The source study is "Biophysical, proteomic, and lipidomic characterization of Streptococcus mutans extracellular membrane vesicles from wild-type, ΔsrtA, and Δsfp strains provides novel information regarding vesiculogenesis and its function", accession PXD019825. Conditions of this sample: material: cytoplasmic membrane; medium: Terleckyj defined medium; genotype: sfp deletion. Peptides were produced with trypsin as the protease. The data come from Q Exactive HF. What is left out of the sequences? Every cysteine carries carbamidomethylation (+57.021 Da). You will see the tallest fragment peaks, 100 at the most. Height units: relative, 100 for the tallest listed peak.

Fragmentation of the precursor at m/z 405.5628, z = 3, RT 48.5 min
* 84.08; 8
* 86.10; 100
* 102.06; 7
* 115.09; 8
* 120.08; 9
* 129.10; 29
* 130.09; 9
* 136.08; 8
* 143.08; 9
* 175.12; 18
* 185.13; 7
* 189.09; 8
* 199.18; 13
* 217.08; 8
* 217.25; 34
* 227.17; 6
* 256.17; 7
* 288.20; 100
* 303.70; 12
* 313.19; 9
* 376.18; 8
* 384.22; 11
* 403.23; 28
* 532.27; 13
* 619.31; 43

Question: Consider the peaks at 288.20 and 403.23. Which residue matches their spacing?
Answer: Gap 115.03: aspartate (D), residue mass 115.03.

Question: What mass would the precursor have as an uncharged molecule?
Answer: 1213.667 Da, where the mass equals 3 times (m/z − 1.00728).

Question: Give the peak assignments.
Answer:
| m/z | ion |
|---|---|
| 175.12 | y1+ +R |
| 288.20 | y2+ +I |
| 403.23 | y3+ +D |
| 532.27 | y4+ +E |
| 619.31 | y5+ +S |
| 227.17 | b2+ +IL |
| 199.18 | a2+ |
| 115.09 | AA-CO internal |
| 143.08 | AA internal |
| 185.13 | LA internal |
| 189.09 | SE-CO internal |
| 217.08 | SE internal |
| 256.17 | LAA internal |
| 86.10 | Imm-L/I |
| 102.06 | Imm-E |

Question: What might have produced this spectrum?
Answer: ILAAAGVSEDIR - 99%

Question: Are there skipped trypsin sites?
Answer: There are none.